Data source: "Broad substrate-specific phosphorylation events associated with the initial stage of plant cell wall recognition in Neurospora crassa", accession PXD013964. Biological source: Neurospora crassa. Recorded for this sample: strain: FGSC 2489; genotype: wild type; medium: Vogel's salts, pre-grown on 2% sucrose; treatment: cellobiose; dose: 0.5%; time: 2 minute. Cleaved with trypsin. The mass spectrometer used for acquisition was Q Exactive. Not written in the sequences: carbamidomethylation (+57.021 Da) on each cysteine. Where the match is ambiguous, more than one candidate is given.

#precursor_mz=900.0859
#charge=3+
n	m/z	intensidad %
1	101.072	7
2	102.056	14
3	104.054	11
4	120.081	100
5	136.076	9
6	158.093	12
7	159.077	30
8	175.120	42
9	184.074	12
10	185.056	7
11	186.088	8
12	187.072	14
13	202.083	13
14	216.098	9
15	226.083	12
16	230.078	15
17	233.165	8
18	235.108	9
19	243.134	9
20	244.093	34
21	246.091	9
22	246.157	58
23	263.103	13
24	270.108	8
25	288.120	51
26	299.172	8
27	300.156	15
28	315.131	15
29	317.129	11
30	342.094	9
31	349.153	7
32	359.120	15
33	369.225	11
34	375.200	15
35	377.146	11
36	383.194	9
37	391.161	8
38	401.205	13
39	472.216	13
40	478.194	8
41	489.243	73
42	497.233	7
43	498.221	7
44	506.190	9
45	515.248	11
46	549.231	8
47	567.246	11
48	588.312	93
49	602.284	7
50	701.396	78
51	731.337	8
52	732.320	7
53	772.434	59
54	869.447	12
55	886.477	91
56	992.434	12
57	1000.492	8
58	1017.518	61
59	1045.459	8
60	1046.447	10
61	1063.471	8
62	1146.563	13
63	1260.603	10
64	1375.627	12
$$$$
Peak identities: 175.120 y1; 246.157 y2; 375.200 y3; 489.243 y4; 588.312 y5; 701.396 y6; 772.434 y7; 886.477 y8; 1017.518 y9; 1146.563 y10; 1260.603 y11; 1375.627 y12; 159.077 b2; 288.120 b3; 401.205 b4; 515.248 b5; 602.284 b6; 992.434 b9; 1063.471 b10; 158.093 y1-NH3; 472.216 y4-NH3; 869.447 y8-NH3; 1000.492 y9-NH3; 270.108 b3-H2O; 383.194 b4-H2O; 497.233 b5-H2O; 498.221 b5-NH3; 731.337 b7-H2O; 732.320 b7-NH3; 1045.459 b10-H2O; 1046.447 b10-NH3; 184.074 int NS-H2O; 186.088 int NA; 187.072 int GE; 202.083 int NS; 216.098 int QD-CO; 230.078 int DN; 235.108 int SF; 243.134 int EL; 244.093 int QD; 246.091 int MN; 263.103 int FD; 299.172 int NAL; 300.156 int GEL; 315.131 int QDA; 317.129 int MNA; 349.153 int NSF; 359.120 int DNE; 377.146 int FDN; 391.161 int FQD; 478.194 int SFQD; 506.190 int FDNE; 101.072 Q immonium; 102.056 E immonium; 104.054 M immonium; 120.081 F immonium
Likeliest peptide: TGELNSFQDALFDNEMNALVNEAR
Match confidence: 0.99
Close rivals: -
Chemical formula: C114H176N32O42S
Calculated mass: 2697.2341 Da
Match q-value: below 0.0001
Observed mass: 2697.236 Da